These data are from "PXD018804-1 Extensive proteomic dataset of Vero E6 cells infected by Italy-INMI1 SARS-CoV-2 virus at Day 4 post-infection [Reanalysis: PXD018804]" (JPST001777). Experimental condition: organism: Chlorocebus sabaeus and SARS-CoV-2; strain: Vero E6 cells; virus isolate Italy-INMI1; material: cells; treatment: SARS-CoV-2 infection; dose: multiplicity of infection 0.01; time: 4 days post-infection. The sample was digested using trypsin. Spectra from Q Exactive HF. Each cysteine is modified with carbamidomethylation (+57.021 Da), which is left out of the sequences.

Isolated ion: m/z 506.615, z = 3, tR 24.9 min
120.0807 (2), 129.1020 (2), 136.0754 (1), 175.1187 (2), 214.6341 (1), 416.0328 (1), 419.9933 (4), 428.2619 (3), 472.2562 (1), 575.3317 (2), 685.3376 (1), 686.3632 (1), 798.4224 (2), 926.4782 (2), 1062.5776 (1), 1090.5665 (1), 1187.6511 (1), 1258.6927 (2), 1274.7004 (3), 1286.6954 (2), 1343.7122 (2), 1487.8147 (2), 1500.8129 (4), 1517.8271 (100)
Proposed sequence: SRSSRAGLQFPVGR (prob. 0.90)
Chemical formula: C64H108N24O19
Cleavages seen: 5 of 13
Observed mass: 1516.823 Da
Fragment assignments: imm F = 120.0807, y1 = 175.1187, y4 2+ = 214.6341, y4 = 428.2619, b9 2+ = 472.2562, y5 = 575.3317, b7-NH3 = 685.3376, y6-NH3 = 686.3632, b8-NH3 = 798.4224, b9-NH3 = 926.4782, a10 = 1062.5776, b10 = 1090.5665, a12 = 1258.6927, y12 = 1274.7004, b12 = 1286.6954, b13 = 1343.7122, p = 1517.8271